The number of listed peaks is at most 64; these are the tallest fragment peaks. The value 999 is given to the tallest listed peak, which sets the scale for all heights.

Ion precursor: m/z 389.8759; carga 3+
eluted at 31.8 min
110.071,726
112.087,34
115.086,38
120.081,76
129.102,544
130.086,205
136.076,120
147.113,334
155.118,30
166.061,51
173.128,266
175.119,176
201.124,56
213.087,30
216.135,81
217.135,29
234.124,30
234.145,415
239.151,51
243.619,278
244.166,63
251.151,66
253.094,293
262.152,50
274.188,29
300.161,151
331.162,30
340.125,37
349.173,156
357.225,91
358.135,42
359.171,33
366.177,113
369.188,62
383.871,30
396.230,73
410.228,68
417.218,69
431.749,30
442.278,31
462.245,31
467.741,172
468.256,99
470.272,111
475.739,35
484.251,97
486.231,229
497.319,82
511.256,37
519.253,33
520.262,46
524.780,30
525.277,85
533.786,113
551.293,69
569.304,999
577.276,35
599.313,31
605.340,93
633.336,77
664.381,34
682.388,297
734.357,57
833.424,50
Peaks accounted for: immonium H (110.071), immonium R-NH3 (112.087), y_1-H2O (129.102), y_1-NH3 (130.086), y_1 (147.113), a_2 (173.128), b_2 (201.124), internal PD (213.087), y_2-H2O (216.135), y_2 (234.145), y_4++ (243.619), internal IH (251.151), internal HD (253.094), y_5++ (300.161), y_3-H2O (331.162), internal HDS (340.125), y_3 (349.173), b_3 (357.225), internal DIH (366.177), internal RPD (369.188), p-H2O+++ (383.871), b_7++ (410.228), b_8++ (467.741), internal VRPD (468.256), y_8-NH3++ (475.739), y_8++ (484.251), y_4 (486.231), b_9++ (511.256), y_9-H2O++ (524.780), y_9-NH3++ (525.277), y_9++ (533.786), b_5-H2O (551.293), b_5 (569.304), y_5 (599.313), b_6-H2O (664.381), b_6 (682.388)
Best candidate: TVRPDIHDSK [99%]
Chemical formula: C49H82N16O17
Backbone bonds with an ion: 8 of 9
Precursor neutral mass: 1166.606 Da
Residues whose order the peaks leave open: P4-D5

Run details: Peptides were generated by digestion with trypsin. Spectra from Orbitrap Exploris 480, fragmentation method HCD.